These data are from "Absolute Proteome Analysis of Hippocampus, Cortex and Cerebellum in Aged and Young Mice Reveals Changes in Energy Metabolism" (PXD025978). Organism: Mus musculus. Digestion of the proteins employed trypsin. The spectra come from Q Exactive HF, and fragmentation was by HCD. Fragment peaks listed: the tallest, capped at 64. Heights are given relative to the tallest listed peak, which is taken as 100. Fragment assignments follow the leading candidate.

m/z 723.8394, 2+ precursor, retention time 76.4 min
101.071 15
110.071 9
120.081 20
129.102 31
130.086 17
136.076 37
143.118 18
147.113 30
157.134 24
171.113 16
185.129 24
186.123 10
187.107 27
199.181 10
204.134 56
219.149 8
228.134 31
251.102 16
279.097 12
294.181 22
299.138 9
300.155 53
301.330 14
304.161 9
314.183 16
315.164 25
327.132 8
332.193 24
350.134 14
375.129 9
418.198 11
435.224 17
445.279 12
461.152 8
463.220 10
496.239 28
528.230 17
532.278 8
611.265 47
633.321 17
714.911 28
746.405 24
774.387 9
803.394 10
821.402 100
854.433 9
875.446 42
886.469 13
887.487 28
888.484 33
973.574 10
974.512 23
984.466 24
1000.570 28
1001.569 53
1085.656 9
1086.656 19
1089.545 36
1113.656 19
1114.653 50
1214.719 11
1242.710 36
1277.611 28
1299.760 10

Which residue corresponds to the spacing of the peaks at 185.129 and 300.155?
Spacing 115.026 -> aspartate (D), residue mass 115.027.

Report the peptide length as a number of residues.
12 residues.

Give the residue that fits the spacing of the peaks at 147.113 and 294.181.
The gap amounts to 147.068; the matching residue is phenylalanine (F) at residue mass 147.068.

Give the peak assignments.
y1 = 147.113, y2 = 294.181, y4 = 496.239, y5 = 611.265, y7 = 821.402, y8 = 984.466, b2 = 185.129, b3 = 300.155, b4 = 463.220, y1-H2O = 129.102, y1-NH3 = 130.086, y7-H2O = 803.394, a2 = 157.134, a4 = 435.224, int ADY = 350.134, int PIN[Deamidated]SD = 528.230, F immonium = 120.081, Y immonium = 136.076

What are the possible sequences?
{"LADYYPIN[Deamidated]SDFK": "very high, 99%"}

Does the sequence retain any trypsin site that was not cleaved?
No, none.